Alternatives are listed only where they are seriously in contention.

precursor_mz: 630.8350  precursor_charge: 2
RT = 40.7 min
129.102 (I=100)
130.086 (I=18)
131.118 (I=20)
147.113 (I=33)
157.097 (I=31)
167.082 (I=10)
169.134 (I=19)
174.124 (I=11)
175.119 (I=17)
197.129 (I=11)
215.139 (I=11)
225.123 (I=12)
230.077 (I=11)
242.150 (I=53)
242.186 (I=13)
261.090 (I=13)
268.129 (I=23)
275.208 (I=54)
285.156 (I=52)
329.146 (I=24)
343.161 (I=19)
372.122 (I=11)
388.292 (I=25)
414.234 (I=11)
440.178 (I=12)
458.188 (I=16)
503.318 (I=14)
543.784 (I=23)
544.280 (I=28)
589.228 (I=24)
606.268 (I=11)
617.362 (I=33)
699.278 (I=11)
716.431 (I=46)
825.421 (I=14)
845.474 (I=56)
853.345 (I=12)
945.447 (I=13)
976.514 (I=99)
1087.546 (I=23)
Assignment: [Carbamyl]-LQMEVNDIKK
Assignment confidence: confident, 99%
Mods: carbamylation on the N-terminus
Formula: C53H93N15O18S
Monoisotopic mass: 1259.6544 Da
Precursor neutral mass: 1259.655 Da
Order not shown by the fragments: none
Ion assignments: y1 = 147.113 | y2 = 275.208 | y3 = 388.292 | y4 = 503.318 | y5 = 617.362 | y6 = 716.431 | y7 = 845.474 | y8 = 976.514 | b1 = 157.097 | b2 = 285.156 | y1-NH3 = 130.086 | y7-H2O(2+) = 414.234 | y9-NH3 = 1087.546 | y9-H2O(2+) = 543.784 | y9-NH3(2+) = 544.280 | b2-NH3 = 268.129 | a1 = 129.102 | internal-ND = 230.077 | internal-IK = 242.186 | internal-ME = 261.090 | internal-VND = 329.146 | internal-EVN = 343.161 | internal-EVND = 458.188

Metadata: In terms of species, the sample is from Homo sapiens. Conditions of this sample: clinical group: histologically normal; time: adult; material: monocytes; extract: basic reversed-phase peptide fractionation; method: basic reversed-phase fractionation, LTQ Orbitrap Elite; fraction: 18. The proteins underwent trypsin digestion. Fragmentation type: HCD.